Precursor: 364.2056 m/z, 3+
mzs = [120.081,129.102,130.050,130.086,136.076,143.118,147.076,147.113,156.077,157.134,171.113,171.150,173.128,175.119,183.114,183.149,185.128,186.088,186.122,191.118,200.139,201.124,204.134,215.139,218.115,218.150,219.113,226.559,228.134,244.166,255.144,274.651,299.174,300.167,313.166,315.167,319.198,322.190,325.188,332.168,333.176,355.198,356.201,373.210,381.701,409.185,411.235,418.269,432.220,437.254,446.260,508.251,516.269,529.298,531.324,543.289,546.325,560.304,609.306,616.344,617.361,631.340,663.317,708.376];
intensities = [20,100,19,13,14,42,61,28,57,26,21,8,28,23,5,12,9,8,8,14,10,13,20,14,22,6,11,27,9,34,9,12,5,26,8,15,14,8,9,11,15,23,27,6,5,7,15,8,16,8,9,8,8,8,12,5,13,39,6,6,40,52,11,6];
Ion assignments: y1 156.08 | y2 255.14 | y4 411.24 | y5++ 274.65 | y6 663.32 | y6++ 332.17 | y7++ 381.70 | y8++ 432.22
Interpretation: KVTVDHGVVH
Certainty: 0.90
Mods: none | Mass error: +1.7 ppm | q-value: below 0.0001 | Neutral mass: 1089.595 Da | Peptide ends: one end was not made by the enzyme | Order not shown by the fragments: K1-V2, G7-V8

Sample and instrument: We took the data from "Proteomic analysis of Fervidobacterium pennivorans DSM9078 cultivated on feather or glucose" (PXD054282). Sample from Fervidobacterium pennivorans DSM 9078. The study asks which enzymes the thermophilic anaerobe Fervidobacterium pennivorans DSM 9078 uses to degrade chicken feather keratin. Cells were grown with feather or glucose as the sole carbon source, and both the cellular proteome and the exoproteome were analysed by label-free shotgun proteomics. Experimental condition: strain: DSM 9078; genome: CP003260. Digestion was done with trypsin. Acquired on Orbitrap Exploris 480.